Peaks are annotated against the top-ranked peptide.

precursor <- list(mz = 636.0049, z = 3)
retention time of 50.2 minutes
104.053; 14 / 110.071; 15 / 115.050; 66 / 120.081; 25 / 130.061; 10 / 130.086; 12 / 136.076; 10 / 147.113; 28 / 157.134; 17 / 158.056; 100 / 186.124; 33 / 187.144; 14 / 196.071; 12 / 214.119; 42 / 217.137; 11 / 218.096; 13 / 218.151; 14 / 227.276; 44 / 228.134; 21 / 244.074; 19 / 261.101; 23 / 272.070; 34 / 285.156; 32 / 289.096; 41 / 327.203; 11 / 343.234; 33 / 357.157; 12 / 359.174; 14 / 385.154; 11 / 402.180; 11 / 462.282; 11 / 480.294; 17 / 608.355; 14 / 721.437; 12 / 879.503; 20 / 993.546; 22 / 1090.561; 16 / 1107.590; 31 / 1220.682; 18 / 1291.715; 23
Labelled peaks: 147.11 [y1], 343.23 [y3], 480.29 [y4], 608.36 [y5], 721.44 [y6], 879.50 [y8], 993.55 [y9], 1107.59 [y10], 1220.68 [y11], 1291.72 [y12], 158.06 [b1], 289.10 [b2], 402.18 [b3], 130.09 [y1-NH3], 462.28 [y4-H2O], 1090.56 [y10-NH3], 272.07 [b2-NH3], 385.15 [b3-NH3], 130.06 [a1], 261.10 [a2], 186.12 [int NV-CO], 214.12 [int NV], 228.13 [int IN], 285.16 [int NVA], 327.20 [int INV], 359.17 [int MIN], 104.05 [M immonium], 110.07 [H immonium]
Best match: (carb)-NMINVALNNGTLQHPVK
Assignment confidence: 85%
Modified residues: carbamylation on the N-terminus
Precursor mass error: +2.0 ppm
Explained intensity: 72%
Backbone bonds with an ion: 13 of 16
Neutral mass: 1904.993 Da
Residues whose order the peaks leave open: N4-V5, G10-T11, P15-V16

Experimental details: Digestion protease: trypsin. Fragmentation by HCD.